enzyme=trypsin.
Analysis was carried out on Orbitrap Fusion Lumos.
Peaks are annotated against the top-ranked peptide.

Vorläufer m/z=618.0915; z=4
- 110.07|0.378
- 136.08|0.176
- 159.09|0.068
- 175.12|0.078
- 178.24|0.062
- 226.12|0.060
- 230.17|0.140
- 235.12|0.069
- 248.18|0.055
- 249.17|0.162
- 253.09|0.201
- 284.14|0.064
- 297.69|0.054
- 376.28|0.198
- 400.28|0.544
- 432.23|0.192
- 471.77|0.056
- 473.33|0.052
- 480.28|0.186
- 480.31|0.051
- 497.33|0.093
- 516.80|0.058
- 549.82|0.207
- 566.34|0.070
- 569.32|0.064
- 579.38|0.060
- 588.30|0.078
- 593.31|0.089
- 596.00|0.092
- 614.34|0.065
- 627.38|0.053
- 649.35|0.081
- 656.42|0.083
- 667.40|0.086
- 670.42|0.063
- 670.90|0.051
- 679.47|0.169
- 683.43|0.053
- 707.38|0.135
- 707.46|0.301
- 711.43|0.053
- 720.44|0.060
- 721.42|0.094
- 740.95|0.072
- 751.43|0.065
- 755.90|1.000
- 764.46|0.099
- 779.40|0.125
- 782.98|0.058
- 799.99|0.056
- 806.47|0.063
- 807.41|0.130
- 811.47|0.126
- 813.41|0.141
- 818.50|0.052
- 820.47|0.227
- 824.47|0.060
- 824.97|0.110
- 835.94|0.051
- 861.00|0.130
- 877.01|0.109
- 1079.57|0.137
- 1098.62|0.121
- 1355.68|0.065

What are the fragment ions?
- y1 +R, 175.12
- y3 +WA, 432.23
- y7, 1098.62
- y7 2+, 549.82
- y8 2+ +E, 614.34
- y9 2+ +W, 707.38
- y10 2+ +P, 755.90
- y11 2+ +D, 813.41
- y12 3+ +H, 588.30
- b2 +[TMT6plex]-GL, 400.28
- b3 +P, 497.33
- b5 +PI, 707.46
- b7 2+ +HD, 480.28
- a5, 679.47
- int. HD, 253.09
- int. PW, 284.14
- int. PK[TMT6plex]PD, 667.40
- imm. H, 110.07
- imm. W, 159.09
- cleaved tag, 230.17

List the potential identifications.
#1 [TMT6plex]-GLPPIHDPWEPK[TMT6plex]PDWAR, very strong, 99%

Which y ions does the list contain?
y1, y3, y7, y8, y9, y10, y11 and y12.

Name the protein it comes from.
NHERF family PDZ scaffold protein 2 (NHERF2, A0ABI7W9G7), residues 234 to 250.